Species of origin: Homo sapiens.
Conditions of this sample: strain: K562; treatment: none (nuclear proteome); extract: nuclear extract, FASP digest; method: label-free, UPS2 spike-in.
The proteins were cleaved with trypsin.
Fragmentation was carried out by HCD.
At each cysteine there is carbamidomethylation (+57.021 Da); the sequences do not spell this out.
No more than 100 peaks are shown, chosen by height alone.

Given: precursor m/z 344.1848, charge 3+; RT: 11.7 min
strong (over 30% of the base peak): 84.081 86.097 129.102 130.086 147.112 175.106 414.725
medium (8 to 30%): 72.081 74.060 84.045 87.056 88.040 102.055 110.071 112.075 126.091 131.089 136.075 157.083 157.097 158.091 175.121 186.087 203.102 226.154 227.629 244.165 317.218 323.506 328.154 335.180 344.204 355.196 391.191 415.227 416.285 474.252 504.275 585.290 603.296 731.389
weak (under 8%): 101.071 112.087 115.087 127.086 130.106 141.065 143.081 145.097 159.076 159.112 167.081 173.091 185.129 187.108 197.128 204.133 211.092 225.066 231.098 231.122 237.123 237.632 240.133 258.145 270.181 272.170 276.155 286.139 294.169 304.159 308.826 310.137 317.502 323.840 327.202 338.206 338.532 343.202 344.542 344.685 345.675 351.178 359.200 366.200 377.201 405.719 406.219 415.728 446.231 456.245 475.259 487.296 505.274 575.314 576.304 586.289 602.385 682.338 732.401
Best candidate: TTPKEPTEK 99%
Modified residues: none
Cleavages seen: 7 of 8
Protein's organism: Homo sapiens
Residues whose order the peaks leave open: none
Fragment matches: {"147.11": "y1", "74.06": "y1++", "276.16": "y2", "377.20": "y3", "474.25": "y4", "237.63": "y4++", "603.30": "y5", "731.39": "y6", "366.20": "y6++", "414.73": "y7++", "203.10": "b2", "129.10": "y1-H2O", "130.09": "y1-NH3", "258.15": "y2-H2O", "456.25": "y4-H2O", "585.29": "y5-H2O", "405.72": "y7-H2O++", "175.11": "a2", "327.20": "internal-TPK", "355.20": "internal-PKE", "682.34": "internal-PKEPTE", "84.05": "immonium E-H2O", "84.08": "immonium K-NH3", "102.06": "immonium E", "130.11": "y1-H2O isotope", "131.09": "y1-NH3 isotope", "415.23": "y7++ isotope", "415.73": "y7++ 2nd isotope", "475.26": "y4 isotope", "586.29": "y5-H2O isotope"}